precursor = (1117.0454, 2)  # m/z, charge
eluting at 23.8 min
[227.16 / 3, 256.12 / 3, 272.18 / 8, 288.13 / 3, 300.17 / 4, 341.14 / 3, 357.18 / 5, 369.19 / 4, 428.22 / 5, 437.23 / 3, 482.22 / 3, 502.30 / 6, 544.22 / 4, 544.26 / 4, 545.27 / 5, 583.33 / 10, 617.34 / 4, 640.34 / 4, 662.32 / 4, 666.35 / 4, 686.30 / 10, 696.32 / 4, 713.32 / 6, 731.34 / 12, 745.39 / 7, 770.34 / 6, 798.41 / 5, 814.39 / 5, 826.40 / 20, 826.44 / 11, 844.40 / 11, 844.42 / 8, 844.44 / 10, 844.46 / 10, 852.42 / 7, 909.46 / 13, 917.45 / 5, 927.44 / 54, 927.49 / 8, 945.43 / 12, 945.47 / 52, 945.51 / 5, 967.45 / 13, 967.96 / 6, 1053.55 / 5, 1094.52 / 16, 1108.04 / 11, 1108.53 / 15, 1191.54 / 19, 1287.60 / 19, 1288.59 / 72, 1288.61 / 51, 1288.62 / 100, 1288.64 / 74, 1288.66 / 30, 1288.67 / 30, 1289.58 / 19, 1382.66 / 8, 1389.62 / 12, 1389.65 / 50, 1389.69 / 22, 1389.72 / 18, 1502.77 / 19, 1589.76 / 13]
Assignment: WLQDTSITPPGGESFDDVLR [firm, 99%]
Modified residues: none
Elemental formula: C99H149N25O34
Intensity explained: 42%
Bond coverage: 11 of 19
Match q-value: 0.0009
Neutral mass: 2232.076 Da
Assignments: 502.30 -> y4 | 617.34 -> y5 | 1094.52 -> y10 | 1191.54 -> y11 | 1288.61 -> y12 | 1389.65 -> y13 | 1502.77 -> y14 | 1589.76 -> y15 | 967.45 -> y18++ | 300.17 -> b2 | 428.22 -> b3 | 731.34 -> b6 | 844.42 -> b7 | 945.47 -> b8 | 1382.66 -> b13 | 686.30 -> y13-H2O++ | 713.32 -> b6-H2O | 826.40 -> b7-H2O | 927.44 -> b8-H2O | 272.18 -> a2 | 1108.04 -> precursor-H2O++ | 1108.53 -> precursor-NH3++ | 357.18 -> internal LQD | 967.96 -> y18++ isotope

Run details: The study checks expression of a recombinant fusion protein (MPB70 C-terminal region with the SARS-CoV-2 spike receptor-binding domain) in Mycobacterium bovis BCG. Culture filtrate and cell lysate of parental BCG and recombinant BCG 70C-RBD were separated by SDS-PAGE, and bands near 40 and 60 kDa were analysed by LC-MS/MS. Experimental condition: organism: Mycobacterium bovis BCG; medium: Sauton medium; extract: SDS-PAGE gel band, in-gel trypsin digest. The proteins underwent trypsin digestion. Tandem mass spectra were obtained on TripleTOF 5600.